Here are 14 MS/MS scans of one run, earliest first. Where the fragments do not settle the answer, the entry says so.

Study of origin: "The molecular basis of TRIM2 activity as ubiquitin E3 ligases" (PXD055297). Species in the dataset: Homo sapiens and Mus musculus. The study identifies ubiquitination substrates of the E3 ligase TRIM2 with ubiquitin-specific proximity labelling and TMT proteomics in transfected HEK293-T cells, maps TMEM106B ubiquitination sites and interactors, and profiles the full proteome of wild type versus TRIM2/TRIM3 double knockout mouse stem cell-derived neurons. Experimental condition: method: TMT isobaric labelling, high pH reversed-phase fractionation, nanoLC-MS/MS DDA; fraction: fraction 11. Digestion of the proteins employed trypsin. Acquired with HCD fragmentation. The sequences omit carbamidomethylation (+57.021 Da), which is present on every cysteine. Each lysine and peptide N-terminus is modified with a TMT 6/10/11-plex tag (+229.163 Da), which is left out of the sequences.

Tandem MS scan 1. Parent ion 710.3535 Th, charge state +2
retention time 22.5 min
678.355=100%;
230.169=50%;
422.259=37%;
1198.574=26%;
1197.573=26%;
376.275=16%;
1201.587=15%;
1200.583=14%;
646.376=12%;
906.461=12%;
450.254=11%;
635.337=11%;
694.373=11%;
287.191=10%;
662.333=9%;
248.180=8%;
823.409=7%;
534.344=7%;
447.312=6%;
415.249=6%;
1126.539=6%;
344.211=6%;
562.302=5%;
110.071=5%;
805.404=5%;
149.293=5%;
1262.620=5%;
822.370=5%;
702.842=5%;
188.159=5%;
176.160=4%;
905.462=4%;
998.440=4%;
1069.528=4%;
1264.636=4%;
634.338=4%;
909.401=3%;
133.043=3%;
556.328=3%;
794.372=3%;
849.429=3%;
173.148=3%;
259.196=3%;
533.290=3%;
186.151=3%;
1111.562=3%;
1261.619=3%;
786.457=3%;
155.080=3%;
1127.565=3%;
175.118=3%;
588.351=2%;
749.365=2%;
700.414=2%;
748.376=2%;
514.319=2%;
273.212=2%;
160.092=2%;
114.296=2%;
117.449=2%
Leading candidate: GYM(ox)ECSAK
Estimated probability: 99%
Alternative assignments: none close
Peak annotations: 133.043 imm. C(cam); 230.169 whole tag; 259.196 a1; 287.191 b1; 376.275 y1; 422.259 a2; 447.312 y2; 450.254 b2; 533.290 b3-CH4SO; 534.344 y3; 662.333 b4-CH4SO; 678.355 parent-CH4SO++; 694.373 y4; 805.404 y5-H2O; 823.409 y5

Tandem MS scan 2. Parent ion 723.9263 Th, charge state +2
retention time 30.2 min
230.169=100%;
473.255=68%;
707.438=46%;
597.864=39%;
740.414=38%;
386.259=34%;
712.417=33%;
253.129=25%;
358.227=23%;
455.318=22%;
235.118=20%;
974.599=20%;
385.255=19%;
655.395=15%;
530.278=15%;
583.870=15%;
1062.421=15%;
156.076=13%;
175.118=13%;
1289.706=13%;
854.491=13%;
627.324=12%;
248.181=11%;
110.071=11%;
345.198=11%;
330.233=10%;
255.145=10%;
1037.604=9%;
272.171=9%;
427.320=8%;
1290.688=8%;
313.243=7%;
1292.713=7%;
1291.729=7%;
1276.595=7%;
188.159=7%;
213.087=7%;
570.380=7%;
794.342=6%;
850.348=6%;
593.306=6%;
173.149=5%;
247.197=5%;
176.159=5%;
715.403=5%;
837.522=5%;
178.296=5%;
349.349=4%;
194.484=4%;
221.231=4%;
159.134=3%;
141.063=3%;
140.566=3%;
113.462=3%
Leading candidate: QDGPLPKPH
Estimated probability: 99%
Alternative assignments: none close
Peak annotations: 110.071 imm. H; 156.076 y1; 230.169 whole tag; 235.118 y2-H2O; 253.129 y2; 330.233 a1; 358.227 b1; 473.255 b2; 530.278 b3; 597.864 b7++; 627.324 b4; 707.438 y4; 712.417 a5; 715.403 parent-NH3++; 740.414 b5; 974.599 y7

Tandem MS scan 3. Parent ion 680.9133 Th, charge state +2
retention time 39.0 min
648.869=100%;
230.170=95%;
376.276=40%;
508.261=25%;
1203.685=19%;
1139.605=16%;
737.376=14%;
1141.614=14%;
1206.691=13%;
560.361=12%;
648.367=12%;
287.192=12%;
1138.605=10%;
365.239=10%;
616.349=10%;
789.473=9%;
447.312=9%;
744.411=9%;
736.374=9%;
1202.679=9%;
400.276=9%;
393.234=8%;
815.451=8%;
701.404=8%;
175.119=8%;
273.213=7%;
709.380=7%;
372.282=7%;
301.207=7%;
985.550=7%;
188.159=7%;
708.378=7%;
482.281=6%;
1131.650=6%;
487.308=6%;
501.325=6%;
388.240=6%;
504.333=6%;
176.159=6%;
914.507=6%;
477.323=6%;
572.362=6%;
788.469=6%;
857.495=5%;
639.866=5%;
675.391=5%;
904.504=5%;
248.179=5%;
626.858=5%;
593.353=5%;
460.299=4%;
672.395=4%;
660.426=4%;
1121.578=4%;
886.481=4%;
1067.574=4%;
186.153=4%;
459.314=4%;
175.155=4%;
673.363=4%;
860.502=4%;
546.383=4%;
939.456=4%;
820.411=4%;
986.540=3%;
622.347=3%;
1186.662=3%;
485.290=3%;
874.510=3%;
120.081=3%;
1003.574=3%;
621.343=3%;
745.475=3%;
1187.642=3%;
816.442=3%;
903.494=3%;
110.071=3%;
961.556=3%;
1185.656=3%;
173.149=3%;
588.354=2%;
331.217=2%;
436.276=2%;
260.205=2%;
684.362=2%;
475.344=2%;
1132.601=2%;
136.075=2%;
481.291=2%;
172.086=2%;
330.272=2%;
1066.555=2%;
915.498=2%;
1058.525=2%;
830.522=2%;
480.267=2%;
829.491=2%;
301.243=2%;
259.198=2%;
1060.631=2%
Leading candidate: GITAENVAK
Estimated probability: 99%
Alternative assignments: none close
Peak annotations: 230.170 whole tag; 259.198 a1; 287.192 b1; 372.282 a2; 376.276 y1; 400.276 b2; 447.312 y2; 501.325 b3; 546.383 y3; 572.362 b4; 660.426 y4; 672.395 parent-NH3++; 701.404 b5; 789.473 y5; 815.451 b6; 860.502 y6; 914.507 b7; 961.556 y7; 985.550 b8

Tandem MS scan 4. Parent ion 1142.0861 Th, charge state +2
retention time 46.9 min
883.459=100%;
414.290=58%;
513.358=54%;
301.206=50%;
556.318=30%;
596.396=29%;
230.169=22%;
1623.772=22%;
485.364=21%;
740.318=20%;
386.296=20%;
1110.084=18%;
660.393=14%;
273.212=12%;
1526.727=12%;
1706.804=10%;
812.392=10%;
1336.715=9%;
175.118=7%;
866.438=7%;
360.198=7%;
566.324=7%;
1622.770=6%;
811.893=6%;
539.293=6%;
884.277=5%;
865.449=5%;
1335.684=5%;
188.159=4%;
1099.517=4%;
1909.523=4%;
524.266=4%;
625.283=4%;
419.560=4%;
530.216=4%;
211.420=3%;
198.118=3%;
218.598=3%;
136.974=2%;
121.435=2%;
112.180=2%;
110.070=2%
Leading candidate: ALVM(ox)PPNSQTDPTEPVGGAR picked at isotope +1
Estimated probability: 90%
Alternative assignments: none close
Peak annotations: 175.118 y1; 230.169 whole tag; 273.212 a1; 301.206 b1; 360.198 y4; 386.296 a2; 414.290 b2; 485.364 a3; 513.358 b3; 524.266 int PTEPV; 539.293 y6-NH3; 556.318 y6; 596.396 b4-CH4SO; 660.393 b4; 811.893 y16++; 812.392 y16++ isotope; 865.449 y9-H2O; 866.438 y9-NH3; 883.459 y9; 1622.770 y16; 1623.772 y16 isotope

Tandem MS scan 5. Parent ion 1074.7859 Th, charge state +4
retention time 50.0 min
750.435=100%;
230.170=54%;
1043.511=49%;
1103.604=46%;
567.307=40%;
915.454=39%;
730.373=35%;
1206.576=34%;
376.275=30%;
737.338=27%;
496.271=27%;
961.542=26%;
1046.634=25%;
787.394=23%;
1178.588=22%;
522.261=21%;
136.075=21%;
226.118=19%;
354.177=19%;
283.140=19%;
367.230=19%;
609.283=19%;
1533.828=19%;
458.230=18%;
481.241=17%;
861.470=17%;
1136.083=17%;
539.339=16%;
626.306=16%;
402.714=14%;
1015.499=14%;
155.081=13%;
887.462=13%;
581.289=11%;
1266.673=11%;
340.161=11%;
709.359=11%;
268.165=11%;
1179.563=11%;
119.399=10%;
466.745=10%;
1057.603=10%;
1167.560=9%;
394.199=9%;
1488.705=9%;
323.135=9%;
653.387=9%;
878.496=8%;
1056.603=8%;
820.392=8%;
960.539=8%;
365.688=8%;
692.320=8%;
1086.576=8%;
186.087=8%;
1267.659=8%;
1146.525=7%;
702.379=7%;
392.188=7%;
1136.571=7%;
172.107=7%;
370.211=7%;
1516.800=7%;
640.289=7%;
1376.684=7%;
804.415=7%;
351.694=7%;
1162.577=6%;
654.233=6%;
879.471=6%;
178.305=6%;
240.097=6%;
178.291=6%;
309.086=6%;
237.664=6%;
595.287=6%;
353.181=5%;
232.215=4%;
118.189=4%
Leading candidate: HEAYGQQYPGQGPPTGQPPYGGHQPGLYPQQPNYK picked at isotope +1
Estimated probability: 95%
Alternative assignments: none close
Peak annotations: 136.075 imm. Y; 155.081 int PG; 186.087 int GQ; 226.118 int QP; 230.170 whole tag; 268.165 int PGL; 283.140 int PGQ; 340.161 int QPN; 353.181 int GPPT; 354.177 int PQQ; 365.688 b4++; 367.230 b1; 376.275 y1; 394.199 b5++; 458.230 b6++; 481.241 int PPTGQ; 496.271 b2; 522.261 b7++; 539.339 y2; 567.307 b3; 640.289 int PYGGHQ; 653.387 y3; 702.379 a4; 730.373 b4; 750.435 y4; 787.394 b5; 861.470 y5-NH3; 878.496 y5; 887.462 a6; 915.454 b6; 1043.511 b7; 1086.576 y7-NH3; 1103.604 y7; 1178.588 a8; 1206.576 b8; 1266.673 y8; 1488.705 b11; 1516.800 y11-NH3; 1533.828 y11

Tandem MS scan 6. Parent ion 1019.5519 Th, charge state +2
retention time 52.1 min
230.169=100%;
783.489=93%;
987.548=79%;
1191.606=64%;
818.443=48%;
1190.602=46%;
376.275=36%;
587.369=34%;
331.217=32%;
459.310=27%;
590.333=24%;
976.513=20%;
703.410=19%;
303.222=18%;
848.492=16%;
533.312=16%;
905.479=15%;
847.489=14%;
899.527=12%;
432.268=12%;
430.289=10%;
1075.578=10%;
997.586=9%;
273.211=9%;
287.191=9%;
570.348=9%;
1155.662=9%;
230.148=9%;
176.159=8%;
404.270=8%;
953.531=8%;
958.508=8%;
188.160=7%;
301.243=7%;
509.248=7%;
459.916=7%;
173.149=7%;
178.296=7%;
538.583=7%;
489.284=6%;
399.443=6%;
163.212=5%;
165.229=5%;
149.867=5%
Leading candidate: TTTGLDSAVDPVQM(ox)K picked at isotope +1
Estimated probability: 95%
Alternative assignments: none close
Peak annotations: 230.169 whole tag; 303.222 a1; 331.217 b1; 376.275 y1; 404.270 a2; 432.268 b2; 459.310 y2-CH4SO; 533.312 b3; 587.369 y3-CH4SO; 590.333 b4; 703.410 b5; 783.489 y5-CH4SO; 818.443 b6; 847.489 y5; 848.492 y5 isotope; 905.479 b7; 958.508 b8-H2O; 976.513 b8; 997.586 y7-CH4SO; 1075.578 b9; 1155.662 y9-CH4SO; 1190.602 b10; 1191.606 b10 isotope

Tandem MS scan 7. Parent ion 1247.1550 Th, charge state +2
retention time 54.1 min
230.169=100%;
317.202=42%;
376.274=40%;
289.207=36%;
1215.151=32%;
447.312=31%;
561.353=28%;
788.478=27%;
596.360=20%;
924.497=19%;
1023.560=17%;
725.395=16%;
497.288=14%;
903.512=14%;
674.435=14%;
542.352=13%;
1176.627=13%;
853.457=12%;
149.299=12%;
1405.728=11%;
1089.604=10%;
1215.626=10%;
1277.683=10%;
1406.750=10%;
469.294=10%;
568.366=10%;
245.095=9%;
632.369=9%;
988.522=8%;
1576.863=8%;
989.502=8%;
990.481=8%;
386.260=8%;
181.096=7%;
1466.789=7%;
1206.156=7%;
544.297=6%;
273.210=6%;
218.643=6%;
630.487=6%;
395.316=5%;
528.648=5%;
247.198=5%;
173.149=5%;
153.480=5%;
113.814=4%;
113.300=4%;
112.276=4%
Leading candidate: SPM(ox)VEQAVQTSSVDNLNAK picked at isotope +1
Estimated probability: 95%
Alternative assignments: none close
Peak annotations: 230.169 whole tag; 245.095 int PM(ox); 289.207 a1; 317.202 b1; 376.274 y1; 386.260 a2; 447.312 y2; 497.288 b3-CH4SO; 561.353 y3; 596.360 b4-CH4SO; 674.435 y4; 725.395 b5-CH4SO; 788.478 y5; 853.457 b6-CH4SO; 903.512 y6; 924.497 b7-CH4SO; 1023.560 b8-CH4SO; 1089.604 y8; 1176.627 y9; 1215.626 b9; 1277.683 y10; 1405.728 y11

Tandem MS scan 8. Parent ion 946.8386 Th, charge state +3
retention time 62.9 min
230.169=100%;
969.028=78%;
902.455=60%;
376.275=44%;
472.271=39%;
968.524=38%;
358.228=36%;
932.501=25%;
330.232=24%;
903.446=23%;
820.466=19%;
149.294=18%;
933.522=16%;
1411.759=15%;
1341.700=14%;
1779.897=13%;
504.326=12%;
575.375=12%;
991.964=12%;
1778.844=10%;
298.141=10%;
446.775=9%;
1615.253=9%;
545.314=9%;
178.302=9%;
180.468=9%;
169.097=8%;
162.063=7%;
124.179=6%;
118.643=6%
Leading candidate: QNPAFDPAEARPTPALPMEAQK picked at isotope +1
Estimated probability: 90%
Alternative assignments: none close
Peak annotations: 169.097 int PA; 230.169 whole tag; 298.141 int PAE; 330.232 a1; 358.228 b1; 376.275 y1; 472.271 b2; 504.326 y2; 575.375 y3; 902.455 b6; 932.501 y6; 968.524 y16++; 969.028 y16++ isotope; 1411.759 y11

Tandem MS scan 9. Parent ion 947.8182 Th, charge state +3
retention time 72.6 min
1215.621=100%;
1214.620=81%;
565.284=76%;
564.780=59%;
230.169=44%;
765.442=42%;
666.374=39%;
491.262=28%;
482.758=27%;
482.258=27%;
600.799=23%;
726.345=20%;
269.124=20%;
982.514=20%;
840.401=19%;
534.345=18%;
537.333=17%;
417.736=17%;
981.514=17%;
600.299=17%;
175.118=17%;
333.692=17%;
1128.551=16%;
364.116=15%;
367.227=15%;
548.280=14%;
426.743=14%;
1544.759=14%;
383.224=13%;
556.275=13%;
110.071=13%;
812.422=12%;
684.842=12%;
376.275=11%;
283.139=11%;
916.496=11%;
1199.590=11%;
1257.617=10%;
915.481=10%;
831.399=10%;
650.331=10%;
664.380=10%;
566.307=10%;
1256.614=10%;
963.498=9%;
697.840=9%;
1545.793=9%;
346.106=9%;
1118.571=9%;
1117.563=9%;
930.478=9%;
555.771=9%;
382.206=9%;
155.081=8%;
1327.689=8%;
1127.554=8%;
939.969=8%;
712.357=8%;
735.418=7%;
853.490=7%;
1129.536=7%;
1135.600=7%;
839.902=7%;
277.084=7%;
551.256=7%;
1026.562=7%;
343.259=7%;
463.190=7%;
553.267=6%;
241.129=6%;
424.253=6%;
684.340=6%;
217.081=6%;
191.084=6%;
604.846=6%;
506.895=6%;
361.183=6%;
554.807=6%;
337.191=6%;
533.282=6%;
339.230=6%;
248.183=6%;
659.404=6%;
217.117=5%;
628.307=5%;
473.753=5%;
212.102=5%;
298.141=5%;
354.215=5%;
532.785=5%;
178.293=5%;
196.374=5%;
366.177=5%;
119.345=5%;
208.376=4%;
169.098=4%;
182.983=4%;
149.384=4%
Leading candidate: HGLEVSEM(ox)AVSELPGNPNAVW(kyn)TVR
Estimated probability: 85%
Alternative assignments: none close
Peak annotations: 110.071 imm. H; 155.081 int PG; 175.118 y1; 212.102 int NP; 217.081 int SE; 230.169 whole tag; 269.124 int PGN; 277.084 int EM(ox); 283.139 int PNA; 333.692 b4++; 339.230 a1; 346.106 int SEM(ox)-H2O; 361.183 int AVW(kyn); 364.116 int SEM(ox); 366.177 int PGNP; 367.227 b1; 382.206 int LPGN; 383.224 b5++; 417.736 b6-H2O++; 424.253 b2; 426.743 b6++; 473.753 y8++; 482.258 b7-H2O++; 482.758 b7-H2O++ isotope; 491.262 b7++; 537.333 b3; 548.280 y4-NH3; 551.256 int PGNPNA; 555.771 b8-H2O++; 564.780 b8++; 565.284 b8++ isotope; 600.299 b9++; 600.799 b9++ isotope; 664.380 y5; 666.374 b4; 684.340 b11-H2O++; 735.418 y6; 765.442 b5; 963.498 b7-H2O; 981.514 b7; 982.514 b7 isotope; 1117.563 y10; 1118.571 y10 isotope; 1128.551 b8; 1199.590 b9; 1214.620 y11; 1215.621 y11 isotope; 1327.689 y12

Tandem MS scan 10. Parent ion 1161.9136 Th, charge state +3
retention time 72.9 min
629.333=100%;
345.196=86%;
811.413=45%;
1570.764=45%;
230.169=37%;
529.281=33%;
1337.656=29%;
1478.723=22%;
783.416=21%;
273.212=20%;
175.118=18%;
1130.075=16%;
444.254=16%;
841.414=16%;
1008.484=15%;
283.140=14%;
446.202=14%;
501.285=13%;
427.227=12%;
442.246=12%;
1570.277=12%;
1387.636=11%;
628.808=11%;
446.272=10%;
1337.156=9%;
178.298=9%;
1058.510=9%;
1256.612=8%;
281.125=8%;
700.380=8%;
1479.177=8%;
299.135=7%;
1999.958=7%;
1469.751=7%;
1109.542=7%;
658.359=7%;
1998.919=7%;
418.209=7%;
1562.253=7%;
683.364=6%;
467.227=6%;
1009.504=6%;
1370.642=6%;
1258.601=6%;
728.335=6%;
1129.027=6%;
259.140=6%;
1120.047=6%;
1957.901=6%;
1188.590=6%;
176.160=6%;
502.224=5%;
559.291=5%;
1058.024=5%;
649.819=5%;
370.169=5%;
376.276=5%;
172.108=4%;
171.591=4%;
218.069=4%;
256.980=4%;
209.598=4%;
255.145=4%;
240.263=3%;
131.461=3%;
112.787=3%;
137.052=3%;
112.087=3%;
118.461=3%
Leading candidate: DPSPGQPSNFIVPFQEQAW(kyn)QRPDGQPATR
Estimated probability: 35%
Alternative assignments: none close
Peak annotations: 112.087 imm. R-NH3; 175.118 y1; 230.169 whole tag; 259.140 y2-NH3; 281.125 int PSN-H2O; 283.140 int PGQ; 299.135 int PSN; 345.196 b1; 370.169 int SPGQ; 427.227 y4-NH3; 442.246 b2; 444.254 y4; 446.202 int PSNF; 467.227 int PSPGQ; 501.285 a3; 529.281 b3; 629.333 y6; 649.819 y11-NH3++; 658.359 int PSNFIV; 683.364 b5; 783.416 a6; 811.413 b6; 841.414 y8; 1008.484 y17++; 1058.024 y18++; 1109.542 b9; 1256.612 b10; 1337.156 y23++; 1337.656 y23++ isotope; 1570.277 y28++; 1998.919 y17-NH3

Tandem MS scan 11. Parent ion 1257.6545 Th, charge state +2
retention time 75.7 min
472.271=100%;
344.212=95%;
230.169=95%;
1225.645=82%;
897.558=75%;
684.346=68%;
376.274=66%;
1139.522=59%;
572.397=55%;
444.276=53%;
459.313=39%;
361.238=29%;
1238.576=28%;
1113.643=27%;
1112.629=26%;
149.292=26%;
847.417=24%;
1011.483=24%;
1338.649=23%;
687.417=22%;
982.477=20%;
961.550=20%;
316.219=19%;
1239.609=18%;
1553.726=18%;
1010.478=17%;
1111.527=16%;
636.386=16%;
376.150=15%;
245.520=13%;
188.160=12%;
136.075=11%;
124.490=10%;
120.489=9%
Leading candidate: NQPDYYEVVSQPIDLM(ox)K picked at isotope +1
Estimated probability: 98%
Alternative assignments: none close
Peak annotations: 136.075 imm. Y; 230.169 whole tag; 316.219 a1; 344.212 b1; 376.150 int PDY; 376.274 y1; 444.276 a2; 459.313 y2-CH4SO; 472.271 b2; 572.397 y3-CH4SO; 636.386 y3; 684.346 b4; 687.417 y4-CH4SO; 847.417 b5; 897.558 y6-CH4SO; 961.550 y6; 982.477 a6; 1010.478 b6; 1011.483 b6 isotope; 1111.527 a7; 1139.522 b7; 1238.576 b8

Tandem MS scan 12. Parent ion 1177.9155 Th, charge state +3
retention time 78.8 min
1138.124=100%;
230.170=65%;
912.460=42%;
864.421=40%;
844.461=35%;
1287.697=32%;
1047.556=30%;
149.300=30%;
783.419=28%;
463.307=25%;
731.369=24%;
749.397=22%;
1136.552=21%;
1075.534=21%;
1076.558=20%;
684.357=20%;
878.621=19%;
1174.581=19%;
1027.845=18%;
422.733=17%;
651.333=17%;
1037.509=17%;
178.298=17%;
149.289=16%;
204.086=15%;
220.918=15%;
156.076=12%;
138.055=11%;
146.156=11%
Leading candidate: GSDELLSGSVLSSPNSNMSGM(ox)VVTANGNDSK picked at isotope +3
Estimated probability: 25%
Alternative assignments: GSDELLSGSVLSSPNSNM(ox)SGMVVTANGNDSK picked at isotope +3 (confidence 20%); GSDELLSGSVLSSPNSNM(ox)SGMVVTAN(deam)GNDSK picked at isotope +2 (confidence 15%)
Peak annotations, taking the likeliest candidate: 230.170 whole tag; 463.307 y2; 731.369 b5; 749.397 y5; 844.461 b6; 1287.697 b11

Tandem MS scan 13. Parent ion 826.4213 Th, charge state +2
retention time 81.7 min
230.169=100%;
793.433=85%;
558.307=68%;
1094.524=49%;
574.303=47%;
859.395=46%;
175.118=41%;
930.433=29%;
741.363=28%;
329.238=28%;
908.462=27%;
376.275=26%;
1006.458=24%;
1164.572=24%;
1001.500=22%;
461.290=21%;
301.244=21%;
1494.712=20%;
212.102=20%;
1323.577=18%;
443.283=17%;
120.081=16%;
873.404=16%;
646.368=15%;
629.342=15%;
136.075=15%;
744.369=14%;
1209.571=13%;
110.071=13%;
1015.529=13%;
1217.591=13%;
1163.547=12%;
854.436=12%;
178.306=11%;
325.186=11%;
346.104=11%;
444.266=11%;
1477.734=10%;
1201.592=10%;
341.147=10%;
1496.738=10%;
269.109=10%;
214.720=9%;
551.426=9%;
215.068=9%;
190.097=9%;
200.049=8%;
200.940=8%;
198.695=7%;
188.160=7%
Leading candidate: VNN(deam)ADDFPNLFR
Estimated probability: 95%
Alternative assignments: none close
Peak annotations: 120.081 imm. F; 175.118 y1; 212.102 int PN; 230.169 whole tag; 301.244 a1; 325.186 int PNL; 329.238 b1; 443.283 b2; 558.307 b3; 629.342 b4; 646.368 y5; 744.369 b5; 793.433 y6; 859.395 b6; 908.462 y7; 1006.458 b7; 1094.524 y9; 1209.571 y10; 1323.577 y11; 1477.734 b11

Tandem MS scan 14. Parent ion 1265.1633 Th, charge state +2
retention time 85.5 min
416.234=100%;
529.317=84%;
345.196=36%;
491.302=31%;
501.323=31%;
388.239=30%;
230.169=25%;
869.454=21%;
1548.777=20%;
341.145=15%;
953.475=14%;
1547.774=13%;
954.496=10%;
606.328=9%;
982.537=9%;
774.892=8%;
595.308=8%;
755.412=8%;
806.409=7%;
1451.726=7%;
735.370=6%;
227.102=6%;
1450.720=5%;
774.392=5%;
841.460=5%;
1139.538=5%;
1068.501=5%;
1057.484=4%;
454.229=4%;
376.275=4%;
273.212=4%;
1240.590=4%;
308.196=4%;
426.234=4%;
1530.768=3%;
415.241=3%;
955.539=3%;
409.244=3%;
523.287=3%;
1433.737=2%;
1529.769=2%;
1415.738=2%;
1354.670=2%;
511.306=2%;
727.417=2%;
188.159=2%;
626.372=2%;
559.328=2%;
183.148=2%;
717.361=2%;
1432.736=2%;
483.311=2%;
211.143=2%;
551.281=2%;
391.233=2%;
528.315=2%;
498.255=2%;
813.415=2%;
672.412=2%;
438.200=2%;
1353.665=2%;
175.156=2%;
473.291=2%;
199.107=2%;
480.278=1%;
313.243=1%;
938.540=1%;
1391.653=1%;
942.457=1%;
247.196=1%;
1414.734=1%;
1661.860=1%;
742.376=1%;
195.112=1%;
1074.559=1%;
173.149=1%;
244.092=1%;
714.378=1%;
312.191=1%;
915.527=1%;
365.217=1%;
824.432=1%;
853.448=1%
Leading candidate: DAIPENLPPLTADFAEDKD
Estimated probability: 99%
Alternative assignments: none close
Peak annotations: 183.148 int IP-CO; 195.112 int PP; 199.107 int PE-CO; 211.143 int IP; 227.102 int PE; 230.169 whole tag; 244.092 int EN; 308.196 int LPP; 312.191 int PLT; 341.145 int PEN; 345.196 b1; 388.239 a2; 409.244 int PPLT; 416.234 b2; 454.229 int IPEN; 473.291 y2-H2O; 480.278 int PPLTA; 491.302 y2; 498.255 int PLTAD; 501.323 a3; 511.306 b3-H2O; 529.317 b3; 551.281 int PENLP; 595.308 int PPLTAD; 606.328 y3; 626.372 b4; 717.361 y4-H2O; 727.417 a5; 735.370 y4; 755.412 b5; 774.392 y12++; 774.892 y12++ isotope; 806.409 y5; 841.460 a6; 869.454 b6; 953.475 y6; 982.537 b7; 1068.501 y7; 1139.538 y8; 1240.590 y9; 1353.665 y10; 1354.670 y10 isotope; 1450.720 y11; 1451.726 y11 isotope; 1529.769 y12-H2O; 1530.768 y12-H2O isotope; 1547.774 y12; 1548.777 y12 isotope